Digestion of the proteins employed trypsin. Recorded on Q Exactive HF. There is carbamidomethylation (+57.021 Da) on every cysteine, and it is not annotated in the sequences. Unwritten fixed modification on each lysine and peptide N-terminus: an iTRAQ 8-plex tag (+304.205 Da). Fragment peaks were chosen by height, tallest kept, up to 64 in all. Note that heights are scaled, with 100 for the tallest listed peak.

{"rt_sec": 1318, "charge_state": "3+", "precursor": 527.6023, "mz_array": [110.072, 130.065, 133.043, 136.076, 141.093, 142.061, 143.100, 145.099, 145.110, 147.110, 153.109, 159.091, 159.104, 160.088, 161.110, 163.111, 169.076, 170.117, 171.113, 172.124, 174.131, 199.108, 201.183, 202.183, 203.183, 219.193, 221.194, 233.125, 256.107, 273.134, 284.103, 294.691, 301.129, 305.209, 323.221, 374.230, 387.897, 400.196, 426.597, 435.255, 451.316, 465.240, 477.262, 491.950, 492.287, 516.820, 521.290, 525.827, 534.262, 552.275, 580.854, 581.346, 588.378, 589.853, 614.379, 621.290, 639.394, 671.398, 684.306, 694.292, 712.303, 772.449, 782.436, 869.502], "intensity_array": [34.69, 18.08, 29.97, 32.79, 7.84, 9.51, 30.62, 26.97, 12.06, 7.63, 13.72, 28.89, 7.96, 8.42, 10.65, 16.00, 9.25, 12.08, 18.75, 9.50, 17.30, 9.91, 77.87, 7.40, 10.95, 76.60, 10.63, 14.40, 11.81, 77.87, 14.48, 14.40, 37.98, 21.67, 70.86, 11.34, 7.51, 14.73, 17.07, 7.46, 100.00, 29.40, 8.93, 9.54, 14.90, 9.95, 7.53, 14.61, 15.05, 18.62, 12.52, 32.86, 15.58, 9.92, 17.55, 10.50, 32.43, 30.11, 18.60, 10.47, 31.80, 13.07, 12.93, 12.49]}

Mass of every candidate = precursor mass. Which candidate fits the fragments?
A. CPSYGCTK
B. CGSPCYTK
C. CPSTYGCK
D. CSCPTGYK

D fits best.

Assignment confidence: 0.99
Fragment assignments:
451.316: y1+
614.379: y2+
671.398: y3+
772.449: y4+
869.502: y5+
435.255: y5++
465.240: b1+
552.275: b2+
712.303: b3+
534.262: b2-H2O+
694.292: b3-H2O+
684.306: a3+
133.043: immonium C(cam)
136.076: immonium Y
305.209: tag ion